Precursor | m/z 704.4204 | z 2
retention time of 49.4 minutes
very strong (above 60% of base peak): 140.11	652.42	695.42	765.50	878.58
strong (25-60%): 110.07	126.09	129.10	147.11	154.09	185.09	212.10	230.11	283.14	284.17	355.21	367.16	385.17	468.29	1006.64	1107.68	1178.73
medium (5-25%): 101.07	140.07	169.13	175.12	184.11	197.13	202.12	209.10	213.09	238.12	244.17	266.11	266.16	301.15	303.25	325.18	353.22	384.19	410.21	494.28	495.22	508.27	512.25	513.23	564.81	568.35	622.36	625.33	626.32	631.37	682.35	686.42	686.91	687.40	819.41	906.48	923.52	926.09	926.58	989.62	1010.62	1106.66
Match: QTATQLLK[Propionyl]LAHK
ID confidence: 0.90
Calculated monoisotopic mass: 1406.8245 Da | Mass error: +1.2 ppm | Share of listed intensity explained: 63% | Bonds covered: 10 of 11 | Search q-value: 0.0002 | Species: Homo sapiens | Observed mass: 1406.826 Da | Order not shown by the fragments: Q1-T2
Fragment ions:
a1: 101.07
immonium H: 110.07
y1-H2O: 129.10
y1: 147.11
a2: 202.12
int. AH: 209.10
b2-H2O: 212.10
b2-NH3: 213.09
b2: 230.11
y2-H2O: 266.16
b3-H2O: 283.14
y2: 284.17
b3: 301.15
y3: 355.21
b4-H2O: 384.19
b4-NH3: 385.17
y4: 468.29
b5-H2O: 512.25
b5-NH3: 513.23
b11-H2O^2+: 622.36
b6-H2O: 625.33
b6-NH3: 626.32
b11^2+: 631.37
y5: 652.42
p-H2O^2+: 695.42
y6: 765.50
y7: 878.58
b8-NH3: 923.52
y8-NH3: 989.62
y8: 1006.64
b10-H2O: 1106.66
y9: 1107.68
y10: 1178.73

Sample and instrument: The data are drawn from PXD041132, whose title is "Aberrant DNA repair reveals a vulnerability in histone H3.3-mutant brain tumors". Taxonomy: Homo sapiens. Sample conditions: strain: U2OS; material: cells (histone gel bands from total extract). The proteins had been digested by trypsin. Fragmentation: HCD; instrument: Q Exactive HF.